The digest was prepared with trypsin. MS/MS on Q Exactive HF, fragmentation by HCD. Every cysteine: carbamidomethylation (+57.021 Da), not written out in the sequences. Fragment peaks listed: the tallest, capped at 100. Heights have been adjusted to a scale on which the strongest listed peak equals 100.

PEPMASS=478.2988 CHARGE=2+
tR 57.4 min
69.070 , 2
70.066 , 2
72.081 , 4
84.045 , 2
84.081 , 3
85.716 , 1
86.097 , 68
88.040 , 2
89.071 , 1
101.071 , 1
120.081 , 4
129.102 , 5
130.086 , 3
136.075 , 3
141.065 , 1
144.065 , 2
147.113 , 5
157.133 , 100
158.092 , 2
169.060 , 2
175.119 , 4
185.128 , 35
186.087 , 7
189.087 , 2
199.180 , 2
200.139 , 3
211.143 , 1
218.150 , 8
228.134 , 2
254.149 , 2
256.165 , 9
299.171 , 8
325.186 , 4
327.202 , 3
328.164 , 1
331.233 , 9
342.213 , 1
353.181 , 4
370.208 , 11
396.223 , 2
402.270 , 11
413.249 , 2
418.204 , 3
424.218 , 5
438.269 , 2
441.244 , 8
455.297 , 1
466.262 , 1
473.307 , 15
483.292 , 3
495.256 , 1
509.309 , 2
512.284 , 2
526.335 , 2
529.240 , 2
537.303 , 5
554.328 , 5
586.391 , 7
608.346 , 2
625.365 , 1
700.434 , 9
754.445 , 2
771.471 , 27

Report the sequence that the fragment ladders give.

The precursor at m/z 478.2988 with charge 2+ has a neutral mass of 954.583 Da.

We read the y series from the C-terminus, starting from water plus a proton (19.018):
y1 147.113: +128.095 = K
y2 218.150: +71.037 = A
y3 331.233: +113.083 = L/I
y4 402.270: +71.037 = A
y5 473.307: +71.037 = A
y6 586.391: +113.084 = L/I
y7 700.434: +114.043 = N
y8 771.471: +71.037 = A
What is left from the last y ion to MH+: 184.12 = tentatively A + L/I, order unknown

We read the b series from the N-terminus, starting from a proton (1.007):
b2 185.128: +184.121 = tentatively A + L/I, order unknown
b3 256.165: +71.037 = A
b4 370.208: +114.043 = N
b5 483.292: +113.084 = L/I
b6 554.328: +71.036 = A
b7 625.365: +71.037 = A
Remaining mass between the last b ion and MH+ - H2O: 312.21 = perhaps R + R

These steps get as far as {184.121}ANLAALAK, leaving the gaps open. Read L as L or I.

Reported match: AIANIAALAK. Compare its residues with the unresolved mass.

AI weighs 184.121, for the gap of 184.121.
The peptide's calculated mass is 954.586 Da.

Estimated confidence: very strong
Peak annotations: {"84.081": "immonium K-NH3", "86.097": "immonium L/I", "129.102": "y1-H2O", "130.086": "y1-NH3", "147.113": "y1", "157.133": "a2", "158.092": "int AN-CO", "185.128": "b2", "186.087": "int AN", "200.139": "y2-H2O", "218.150": "y2", "228.134": "int NI", "256.165": "b3", "299.171": "int IAN", "327.202": "int AALA", "331.233": "y3", "342.213": "a4", "353.181": "b4-NH3", "370.208": "b4", "402.270": "y4", "455.297": "a5", "466.262": "b5-NH3", "473.307": "y5", "483.292": "b5", "526.335": "a6", "537.303": "b6-NH3", "554.328": "b6", "586.391": "y6", "625.365": "b7", "700.434": "y7", "754.445": "y8-NH3", "771.471": "y8"}